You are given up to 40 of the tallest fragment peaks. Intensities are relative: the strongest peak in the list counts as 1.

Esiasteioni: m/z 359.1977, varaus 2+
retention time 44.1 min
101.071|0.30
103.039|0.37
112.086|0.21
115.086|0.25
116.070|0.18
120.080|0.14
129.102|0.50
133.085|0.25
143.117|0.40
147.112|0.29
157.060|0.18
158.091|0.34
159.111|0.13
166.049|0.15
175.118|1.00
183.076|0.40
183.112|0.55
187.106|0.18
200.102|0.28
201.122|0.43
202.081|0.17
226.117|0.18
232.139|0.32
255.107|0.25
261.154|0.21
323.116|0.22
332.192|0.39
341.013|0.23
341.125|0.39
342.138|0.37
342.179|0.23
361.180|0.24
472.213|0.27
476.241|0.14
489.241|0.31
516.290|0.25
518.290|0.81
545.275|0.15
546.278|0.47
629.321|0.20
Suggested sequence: AQSVANK (95%)
Modifications: none | Monoisotopic mass: 716.3817 Da | Precursor mass error: -1.2 ppm | Backbone bonds with an ion: 4 of 6 | From protein: protein-N(pi)-phosphohistidine--D-fructose phosphotransferase (VC_1826, Q9KR21) | Neutral mass: 716.381 Da | Residues the ladder does not order: A1-Q2, S3-V4
Interpreted peaks: 147.112: y1, 261.154: y2, 332.192: y3, 518.290: y5, 200.102: b2, 129.102: y1-18, 629.321: y6-17, 183.076: b2-17, 101.071: immonium Q

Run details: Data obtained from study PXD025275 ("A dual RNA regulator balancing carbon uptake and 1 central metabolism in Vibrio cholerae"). The analysed material came from Vibrio cholerae O1 biovar El Tor str. N16961. Experimental condition: material: cell lysate immunoprecipitate; genotype: wild type with SPA-tagged vcdP over-expression plasmid; treatment: anti-FLAG pull-down; medium: LB; time: mid-log phase. The protease used was trypsin. Acquired on Q Exactive Plus with HCD.